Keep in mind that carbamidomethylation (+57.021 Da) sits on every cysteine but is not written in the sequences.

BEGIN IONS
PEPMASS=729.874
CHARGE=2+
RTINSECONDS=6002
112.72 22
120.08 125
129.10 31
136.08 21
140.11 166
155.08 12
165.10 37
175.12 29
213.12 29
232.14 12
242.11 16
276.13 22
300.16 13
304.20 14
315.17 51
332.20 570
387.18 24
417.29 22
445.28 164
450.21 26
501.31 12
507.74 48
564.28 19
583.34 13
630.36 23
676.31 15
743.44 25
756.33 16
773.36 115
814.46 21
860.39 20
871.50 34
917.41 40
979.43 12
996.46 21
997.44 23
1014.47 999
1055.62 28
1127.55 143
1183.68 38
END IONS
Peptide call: FK[+56.0262]IPGSPPESMGR (highly likely, 90%)
Formula: C65H103N17O19S; Explained intensity: 82%; Bonds covered: 9 of 12; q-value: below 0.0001; Order not fixed by the main ion series: F1-K2, P8-E9, S10-M11
Peak identities:
120.08,Imm-F
155.08,int. PG
175.12,y1
232.14,y2
242.11,int. PGS
304.20,a2
315.17,b2-NH3
332.20,b2
387.18,y7++
417.29,a3
445.28,b3
450.21,y4
507.74,y10++
564.28,y11++
676.31,y6
756.33,y7-NH3
773.36,y7
860.39,y8
917.41,y9
996.46,y10-H2O
997.44,y10-NH3
1014.47,y10
1127.55,y11

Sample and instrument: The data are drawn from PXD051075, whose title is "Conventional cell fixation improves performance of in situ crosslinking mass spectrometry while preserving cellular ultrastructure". Species listed for the study: Escherichia coli and Homo sapiens. Sample conditions: strain: A549; material: cells; treatment: no fixation; dose: 1 mM labeling reagent; time: 30 min labeling; medium: Ham's F-12K with 10% FBS. Protease used: trypsin. MS2 spectra: HCD, acquired on Orbitrap Eclipse.